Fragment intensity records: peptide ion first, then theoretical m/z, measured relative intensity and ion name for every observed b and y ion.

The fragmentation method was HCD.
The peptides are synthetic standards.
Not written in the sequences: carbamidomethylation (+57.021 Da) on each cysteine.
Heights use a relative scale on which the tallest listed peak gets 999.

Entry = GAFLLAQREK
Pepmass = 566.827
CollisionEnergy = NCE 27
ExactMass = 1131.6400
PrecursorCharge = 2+
M/Z        Height     label
129.066    39         b2
147.113    159        y1
276.134    730        b3
372.722    95         y6^2
389.218    502        b4
429.264    309        y7^2
432.257    107        y3
502.302    153        b5
502.798    575        y8^2
538.317    49         y9^2
560.315    357        y4
573.340    70         b6
631.352    999        y5
744.436    883        y6
857.520    321        y7
986.542    78         b9
1004.589   85         y8
$$$$

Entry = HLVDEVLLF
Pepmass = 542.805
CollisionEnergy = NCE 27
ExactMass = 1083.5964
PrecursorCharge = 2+
M/Z        Height     label
166.086    235        y1
251.150    26         b2
279.170    238        y2
347.182    40         b6^2
350.219    21         b3
392.254    11         y3
403.724    57         b7^2
465.246    18         b4
594.288    122        b5
693.357    671        b6
806.441    999        b7
919.525    168        b8
$$$$

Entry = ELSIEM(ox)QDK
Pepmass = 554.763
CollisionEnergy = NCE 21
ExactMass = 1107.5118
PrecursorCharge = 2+
M/Z        Height     label
147.113    53         y1
243.134    285        b2
262.140    62         y2
330.166    84         b3
333.642    7          y5^2
390.184    155        y6^2
433.700    460        y7^2
443.250    14         b4
490.242    49         y8^2
537.234    394        y4
572.293    12         b5
666.276    999        y5
719.328    7          b6
779.360    195        y6
847.387    6          b7
866.392    708        y7
962.414    13         b8
979.477    6          y8
$$$$

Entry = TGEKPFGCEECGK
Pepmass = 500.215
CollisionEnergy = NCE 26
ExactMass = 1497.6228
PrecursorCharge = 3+
M/Z        Height     label
147.113    107        y1
159.076    288        b2
204.134    52         y2
288.119    47         b3
330.671    37         b6^2
359.182    30         b7^2
364.165    93         y3
391.644    152        y6^2
416.214    29         b4
420.155    66         y7^2
439.197    89         b8^2
493.208    169        y4
542.215    139        y9^2
606.263    257        y10^2
622.250    277        y5
660.335    58         b6
670.784    387        y11^2
699.295    999        y12^2
717.357    109        b7
782.281    88         y6
839.302    89         y7
877.387    36         b8
1083.423   133        y9
$$$$

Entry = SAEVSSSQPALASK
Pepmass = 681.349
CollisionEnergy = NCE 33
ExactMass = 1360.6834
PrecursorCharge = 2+
M/Z        Height     label
147.113    106        y1
159.076    781        b2
234.145    142        y2
288.119    943        b3
305.182    250        y3
387.187    156        b4
418.266    224        y4
474.219    70         b5
586.356    934        y6
801.446    228        y8
888.479    315        y9
975.511    999        y10
1074.579   293        y11
$$$$

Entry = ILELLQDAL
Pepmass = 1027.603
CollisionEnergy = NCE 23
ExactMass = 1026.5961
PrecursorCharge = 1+
M/Z        Height     label
132.102    3          y1
227.175    56         b2
318.166    10         y3
356.218    271        b3
446.225    327        y4
469.302    673        b4
559.309    328        y5
582.386    645        b5
672.393    190        y6
710.445    567        b6
801.435    126        y7
825.472    743        b7
896.509    999        b8
914.519    25         y8
$$$$

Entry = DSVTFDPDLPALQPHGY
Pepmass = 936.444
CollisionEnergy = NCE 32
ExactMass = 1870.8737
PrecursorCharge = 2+
M/Z        Height     label
182.081    9          y1
203.066    222        b2
239.103    10         y2
302.135    238        b3
376.162    305        y3
403.182    543        b4
441.727    35         y8^2
473.214    926        y4
498.269    19         y9^2
550.251    48         b5
601.273    199        y5
604.309    111        y11^2
665.278    59         b6
714.357    138        y6
785.394    72         y7
882.447    999        y8
990.441    60         b9
995.531    259        y9
1110.558   59         y10
1207.611   745        y11
1322.638   139        y12
1469.706   22         y13
$$$$

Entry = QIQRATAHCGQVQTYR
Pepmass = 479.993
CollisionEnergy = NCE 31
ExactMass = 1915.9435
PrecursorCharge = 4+
M/Z        Height     label
175.119    196        y1
242.150    46         b2
338.182    211        y2
375.186    124        b10^3
417.872    50         b11^3
439.230    999        y3
450.895    45         b12^3
506.237    62         y8^2
559.274    188        y14^3
562.275    523        b10^2
567.289    835        y4
574.767    55         y9^2
596.969    67         y15^3
626.304    499        b11^2
666.357    250        y5
675.838    144        b12^2
851.437    84         y7
1011.468   64         y8
$$$$

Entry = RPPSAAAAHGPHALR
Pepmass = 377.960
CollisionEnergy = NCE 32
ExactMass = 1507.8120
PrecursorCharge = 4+
M/Z        Height     label
175.119    486        y1
254.161    627        b2
310.507    144        y9^3
325.690    212        y6^2
359.240    153        y3
394.220    867        y7^2
429.738    430        y8^2
438.246    537        b4
465.257    372        y9^2
500.775    292        y10^2
509.283    643        b5
536.294    158        y11^2
580.320    193        b6
593.352    462        y5
650.373    999        y6
787.432    156        y7
$$$$

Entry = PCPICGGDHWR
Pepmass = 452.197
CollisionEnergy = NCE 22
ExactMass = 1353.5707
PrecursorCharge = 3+
M/Z        Height     label
175.119    16         y1
249.632    17         y3^2
258.091    279        b2
335.656    5          y5^2
361.198    26         y2
364.167    8          y6^2
444.182    67         y7^2
468.228    27         b4
497.697    6          b9^2
498.257    32         y3
500.725    32         y8^2
549.251    999        y9^2
613.284    6          y4
629.266    159        y10^2
670.306    7          y5
727.327    57         y6
857.328    6          b8
887.358    83         y7
1000.442   17         y8
$$$$

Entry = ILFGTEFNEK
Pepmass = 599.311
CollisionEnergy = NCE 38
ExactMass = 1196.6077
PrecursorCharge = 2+
M/Z        Height     label
147.113    275        y1
227.175    857        b2
276.155    275        y2
390.198    875        y3
537.267    999        y4
666.309    347        y5
767.357    302        y6
824.378    939        y7
971.447    935        y8
1084.531   149        y9
$$$$

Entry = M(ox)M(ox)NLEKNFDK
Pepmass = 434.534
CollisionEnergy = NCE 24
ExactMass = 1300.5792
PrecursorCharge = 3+
M/Z        Height     label
147.113    522        y1
205.108    41         y3^2
262.140    234        y2
295.078    213        b2
326.177    515        y5^2
390.175    21         b6^2
390.698    354        y6^2
409.121    181        b3
409.208    451        y3
447.196    56         b7^2
447.240    877        y7^2
504.261    999        y8^2
520.731    30         b8^2
522.205    350        b4
523.251    998        y4
577.779    669        y9^2
578.244    152        b9^2
651.248    182        b5
651.346    280        y5
779.343    28         b6
780.389    104        y6
893.386    22         b7
893.473    18         y7
$$$$

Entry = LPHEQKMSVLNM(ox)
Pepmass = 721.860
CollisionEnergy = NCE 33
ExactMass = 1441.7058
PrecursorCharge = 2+
M/Z        Height     label
166.053    874        y1
211.144    999        b2
280.096    542        y2
348.203    130        b3
393.180    146        y3
476.239    23         b8^2
477.246    78         b4
525.774    120        b9^2
579.281    33         y5
582.316    38         b10^2
605.304    57         b5
616.792    348        y10^2
639.337    92         b11^2
665.318    218        y11^2
733.399    54         b6
864.440    36         b7
951.472    57         b8
966.475    37         y8
1050.540   167        b9
1095.517   73         y9
1163.624   125        b10
1232.576   79         y10
1277.667   30         b11
$$$$